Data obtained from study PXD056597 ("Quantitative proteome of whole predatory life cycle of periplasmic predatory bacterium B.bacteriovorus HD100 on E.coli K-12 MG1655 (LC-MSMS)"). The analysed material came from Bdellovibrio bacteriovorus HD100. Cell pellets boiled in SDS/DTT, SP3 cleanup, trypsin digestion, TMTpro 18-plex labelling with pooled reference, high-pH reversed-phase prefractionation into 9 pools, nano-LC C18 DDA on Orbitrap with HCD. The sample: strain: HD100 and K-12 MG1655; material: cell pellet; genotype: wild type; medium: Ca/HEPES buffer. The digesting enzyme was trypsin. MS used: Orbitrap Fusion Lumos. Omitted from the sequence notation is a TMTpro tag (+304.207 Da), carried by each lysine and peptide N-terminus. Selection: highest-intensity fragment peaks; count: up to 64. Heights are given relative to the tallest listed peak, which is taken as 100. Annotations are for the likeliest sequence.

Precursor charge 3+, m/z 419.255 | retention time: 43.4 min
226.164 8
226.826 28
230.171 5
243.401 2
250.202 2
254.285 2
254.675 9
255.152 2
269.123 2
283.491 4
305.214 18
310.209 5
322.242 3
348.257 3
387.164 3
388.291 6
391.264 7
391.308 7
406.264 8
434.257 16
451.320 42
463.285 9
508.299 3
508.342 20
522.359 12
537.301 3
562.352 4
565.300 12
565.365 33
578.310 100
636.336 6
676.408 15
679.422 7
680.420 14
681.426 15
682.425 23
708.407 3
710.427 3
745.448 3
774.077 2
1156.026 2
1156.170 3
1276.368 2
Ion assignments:
y1	451.32
y1++	226.16
y2	508.34
y2++	254.68
y3	565.37
b1	406.26
b2	463.29
b3	578.31
cleaved tag	305.21
Peptide: TGDLGGK
Reliability: highly likely, 95%
Monoisotopic mass: 1254.7429 Da
Backbone bonds with an ion: 6 of 6
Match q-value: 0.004
Measured neutral mass: 1254.743 Da